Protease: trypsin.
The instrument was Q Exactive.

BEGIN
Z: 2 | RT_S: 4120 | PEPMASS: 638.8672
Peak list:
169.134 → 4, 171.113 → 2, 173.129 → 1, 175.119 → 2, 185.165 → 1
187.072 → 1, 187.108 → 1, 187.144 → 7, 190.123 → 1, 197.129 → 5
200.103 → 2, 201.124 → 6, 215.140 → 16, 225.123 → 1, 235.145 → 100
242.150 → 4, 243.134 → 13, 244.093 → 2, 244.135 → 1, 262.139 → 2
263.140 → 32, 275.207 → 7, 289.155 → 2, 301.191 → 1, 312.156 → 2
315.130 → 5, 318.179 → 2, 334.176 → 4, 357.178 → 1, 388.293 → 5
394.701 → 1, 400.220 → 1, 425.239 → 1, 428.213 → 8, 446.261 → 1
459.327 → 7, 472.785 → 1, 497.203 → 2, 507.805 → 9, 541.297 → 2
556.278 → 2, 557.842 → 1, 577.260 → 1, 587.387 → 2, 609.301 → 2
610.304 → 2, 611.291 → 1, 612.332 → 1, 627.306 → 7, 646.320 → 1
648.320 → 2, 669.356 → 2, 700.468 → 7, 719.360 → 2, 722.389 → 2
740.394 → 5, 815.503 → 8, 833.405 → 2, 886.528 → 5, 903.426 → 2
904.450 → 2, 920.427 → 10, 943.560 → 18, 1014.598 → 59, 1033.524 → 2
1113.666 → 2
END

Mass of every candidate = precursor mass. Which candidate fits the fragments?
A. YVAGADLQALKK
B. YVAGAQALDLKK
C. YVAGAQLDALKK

Answer A: YVAGADLQALKK. Count of matched b and y ions: 14 for A, 10 for B and 11 for C.

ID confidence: confident, 99%
Annotated peaks:
171.113 int VA
187.072 int AD
200.103 int QA
235.145 a2
242.150 int LQ
244.093 int GAD
263.140 b2
275.207 y2
315.130 int AGAD
334.176 b3
357.178 int DLQ
388.293 y3
428.213 int ADLQ
459.327 y4
507.805 y10(2+)
577.260 b6
587.387 y5
700.468 y6
815.503 y7
886.528 y8
943.560 y9
1014.598 y10
1113.666 y11